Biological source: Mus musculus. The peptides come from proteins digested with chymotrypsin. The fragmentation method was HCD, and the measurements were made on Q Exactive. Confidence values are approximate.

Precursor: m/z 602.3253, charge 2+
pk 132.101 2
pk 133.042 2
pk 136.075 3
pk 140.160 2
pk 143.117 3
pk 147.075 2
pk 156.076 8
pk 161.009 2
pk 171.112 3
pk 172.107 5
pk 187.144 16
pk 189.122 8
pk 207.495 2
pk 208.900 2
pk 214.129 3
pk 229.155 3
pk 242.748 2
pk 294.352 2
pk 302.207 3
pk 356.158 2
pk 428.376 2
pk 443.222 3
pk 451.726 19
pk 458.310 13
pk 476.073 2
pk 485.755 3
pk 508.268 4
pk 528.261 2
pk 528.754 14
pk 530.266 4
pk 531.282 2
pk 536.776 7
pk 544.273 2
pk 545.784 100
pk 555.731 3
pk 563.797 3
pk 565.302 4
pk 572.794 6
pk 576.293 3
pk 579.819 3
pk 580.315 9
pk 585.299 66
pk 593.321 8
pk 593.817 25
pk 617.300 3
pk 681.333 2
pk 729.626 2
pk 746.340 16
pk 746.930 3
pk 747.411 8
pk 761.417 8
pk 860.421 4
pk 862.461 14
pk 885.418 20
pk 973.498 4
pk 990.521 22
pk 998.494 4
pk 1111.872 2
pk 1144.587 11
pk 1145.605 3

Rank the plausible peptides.
  (+57.02)-RQTSSERLGL, high

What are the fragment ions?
{"precursor-17^2+": 593.817, "y9": 990.521, "b7-17": 885.418, "b7^2+": 451.726, "b6": 746.340, "y8": 862.461, "y4": 458.310, "precursor-18^2+": 593.321, "y2": 189.122, "y7": 761.417, "b9^2+": 536.776, "b8-17": 998.494, "y9-17": 973.498, "b8^2+": 508.268, "b4": 530.266, "b1": 214.129, "b5": 617.300, "y3": 302.207, "y2-18": 171.112, "b9-17^2+": 528.261, "y1": 132.101}

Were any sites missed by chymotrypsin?
Count: 1. Location: after L8.

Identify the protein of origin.
ADAMTS-like protein 2 (Adamtsl2, Q7TSK7), residues 379 to 388.